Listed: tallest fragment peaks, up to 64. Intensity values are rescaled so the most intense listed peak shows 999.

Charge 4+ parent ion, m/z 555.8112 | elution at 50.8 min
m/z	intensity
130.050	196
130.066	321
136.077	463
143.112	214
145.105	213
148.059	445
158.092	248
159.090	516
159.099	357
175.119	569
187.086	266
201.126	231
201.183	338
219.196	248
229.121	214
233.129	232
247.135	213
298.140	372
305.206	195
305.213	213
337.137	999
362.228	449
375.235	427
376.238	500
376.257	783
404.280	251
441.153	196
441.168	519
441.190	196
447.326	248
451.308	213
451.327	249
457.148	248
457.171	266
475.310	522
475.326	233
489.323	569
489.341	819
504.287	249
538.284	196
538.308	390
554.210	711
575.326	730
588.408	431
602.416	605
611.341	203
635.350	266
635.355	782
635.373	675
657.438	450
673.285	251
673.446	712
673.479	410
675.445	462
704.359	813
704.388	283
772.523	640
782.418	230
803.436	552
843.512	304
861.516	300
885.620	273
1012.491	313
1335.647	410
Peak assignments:
m/z 489.341: b2
m/z 376.257: b1
m/z 673.446: b4
m/z 554.210: internal PPEDD
m/z 772.523: b5
m/z 602.416: b3
m/z 175.119: y1
m/z 136.077: imm. Y
m/z 375.235: y3
m/z 1335.647: y11
m/z 538.308: y4
m/z 1012.491: y8
m/z 885.620: b6
m/z 635.350: y5
m/z 158.092: y1-NH3
m/z 782.418: y6
m/z 305.213: tag ion
Plausible peptides:
1. (itraq8)-ALLAVLPPEDDFPYTVR (high, 99%)
Elemental formula: C97[13C]7H162N23[15N]O29; Calculated monoisotopic mass: 2219.2145 Da; Precursor error: +0.5 ppm; Intensity explained: 32%; Bond coverage: 12 of 16; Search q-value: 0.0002; Residues whose order the peaks leave open: P7-E9, T15-V16

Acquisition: Organism(s): Arachis hypogaea. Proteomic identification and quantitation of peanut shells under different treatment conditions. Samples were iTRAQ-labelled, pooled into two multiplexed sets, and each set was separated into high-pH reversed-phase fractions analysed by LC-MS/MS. Experimental condition: run type: fraction series; material: shell; extract: high-pH reversed-phase peptide fraction; itraq channels: mixed treatment conditions. The proteins were cleaved with trypsin. MS instrument: TripleTOF 5600.